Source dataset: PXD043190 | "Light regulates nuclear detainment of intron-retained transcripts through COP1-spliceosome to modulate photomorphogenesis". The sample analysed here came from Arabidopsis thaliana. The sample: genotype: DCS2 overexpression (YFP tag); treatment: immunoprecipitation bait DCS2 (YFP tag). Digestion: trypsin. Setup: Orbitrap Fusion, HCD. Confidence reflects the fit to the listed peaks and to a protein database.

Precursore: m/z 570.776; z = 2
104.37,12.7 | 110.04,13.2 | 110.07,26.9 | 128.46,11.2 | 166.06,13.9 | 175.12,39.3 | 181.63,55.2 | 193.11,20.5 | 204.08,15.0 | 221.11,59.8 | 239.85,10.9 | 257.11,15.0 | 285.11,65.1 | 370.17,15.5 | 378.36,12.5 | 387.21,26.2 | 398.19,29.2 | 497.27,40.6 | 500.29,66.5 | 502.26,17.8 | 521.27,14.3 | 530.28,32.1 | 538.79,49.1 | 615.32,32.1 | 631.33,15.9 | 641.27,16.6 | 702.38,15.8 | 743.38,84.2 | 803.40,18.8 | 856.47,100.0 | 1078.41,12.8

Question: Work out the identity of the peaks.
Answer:
  175.12 y1 +R
  387.21 y3 +PD
  500.29 y4 +L
  615.32 y5 +D
  743.38 y6 +Q
  856.47 y7 +L
  497.27 y8²⁺ +H
  285.11 b2 +M[+15.9949]H
  398.19 b3 +L
  370.17 y3-NH3
  221.11 b2-CH4SO
  257.11 a2
  538.79 precursor-CH4SO²⁺
  110.07 H immonium

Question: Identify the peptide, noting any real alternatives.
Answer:
1. M[+15.9949]HLQDLPDR [0.99]

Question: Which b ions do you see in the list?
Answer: b2 and b3.

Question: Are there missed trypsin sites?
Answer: There are none.